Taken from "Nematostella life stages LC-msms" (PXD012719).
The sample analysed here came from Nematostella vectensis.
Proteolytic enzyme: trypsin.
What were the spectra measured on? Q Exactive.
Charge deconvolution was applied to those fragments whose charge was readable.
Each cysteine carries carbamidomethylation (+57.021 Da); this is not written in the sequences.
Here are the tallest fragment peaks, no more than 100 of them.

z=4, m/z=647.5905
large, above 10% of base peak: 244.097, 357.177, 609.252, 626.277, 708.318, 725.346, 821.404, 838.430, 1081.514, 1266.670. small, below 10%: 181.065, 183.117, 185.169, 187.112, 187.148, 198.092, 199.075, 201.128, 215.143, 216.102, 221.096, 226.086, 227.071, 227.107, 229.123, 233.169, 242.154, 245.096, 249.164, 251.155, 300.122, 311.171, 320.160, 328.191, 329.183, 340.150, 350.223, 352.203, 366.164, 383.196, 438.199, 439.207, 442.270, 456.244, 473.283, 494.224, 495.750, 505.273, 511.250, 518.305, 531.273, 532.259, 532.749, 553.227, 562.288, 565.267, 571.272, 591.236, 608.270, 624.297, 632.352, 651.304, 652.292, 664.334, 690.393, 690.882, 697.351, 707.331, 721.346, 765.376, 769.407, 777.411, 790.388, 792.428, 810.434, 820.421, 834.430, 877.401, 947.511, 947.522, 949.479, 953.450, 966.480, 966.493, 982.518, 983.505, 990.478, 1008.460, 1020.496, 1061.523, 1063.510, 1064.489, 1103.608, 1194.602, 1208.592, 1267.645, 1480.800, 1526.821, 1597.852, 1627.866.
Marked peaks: 1266.670 = y11, 1103.608 = y10, 947.511 = y8, 877.401 = b8, 834.430 = y7, 721.346 = y6, 690.393 = y12^2, 1061.523 = b10, 1526.821 = y13, 990.478 = b9, 1597.852 = y14, 505.273 = y4, 1208.592 = b11, 651.304 = b6, 439.207 = b8^2, 215.143 = b2, 531.273 = b10^2, 495.750 = b9^2, 352.203 = b3
ID: LTHPDSPELAFLYGVIITDSKDR (prob. 90%)
Formula: C117H183N29O37 | Precursor mass error: -0.0 ppm | Explained intensity: 14% | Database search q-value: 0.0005 | From protein: trans-L-3-hydroxyproline dehydratase (NEMVEDRAFT_v1g230391, A7SKB9) | Position in protein: 206-228 | Species: Nematostella vectensis | Observed mass: 2586.333 Da